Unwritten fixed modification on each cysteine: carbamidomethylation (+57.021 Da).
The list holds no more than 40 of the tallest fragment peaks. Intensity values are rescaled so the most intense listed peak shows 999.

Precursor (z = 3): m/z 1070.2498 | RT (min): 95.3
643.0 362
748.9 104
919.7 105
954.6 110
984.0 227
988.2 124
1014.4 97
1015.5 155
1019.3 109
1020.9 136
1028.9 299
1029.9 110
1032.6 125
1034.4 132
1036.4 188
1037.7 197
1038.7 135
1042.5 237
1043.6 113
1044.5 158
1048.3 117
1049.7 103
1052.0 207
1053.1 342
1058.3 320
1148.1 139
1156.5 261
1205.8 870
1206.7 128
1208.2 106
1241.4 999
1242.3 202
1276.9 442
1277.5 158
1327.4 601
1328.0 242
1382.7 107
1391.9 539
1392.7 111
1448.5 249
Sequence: EALLETAADEAEGADILLVKPGLPYLDIIR
Conf.: more likely than not, 70%
Other candidates: EALIETAADEAEGADILLVKPGLPYLDIIR [less likely, 25%]
Fragment matches (first sequence): 643.0 y11(2+); 748.9 y13(2+); 919.7 y16(2+); 984.0 y18(2+); 1015.5 a10; 1042.5 y9-NH3; 1048.3 y19(2+); 1148.1 y21(2+); 1156.5 y10; 1205.8 y22(2+); 1241.4 y23(2+); 1276.9 y24(2+); 1327.4 y25(2+); 1391.9 y26(2+); 1448.5 y27(2+)

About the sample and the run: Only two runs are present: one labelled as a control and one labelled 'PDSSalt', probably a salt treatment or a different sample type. Digested with trypsin. Precursors were fragmented using CID. Fragment masses are of low resolution, good to about 0.5 m/z.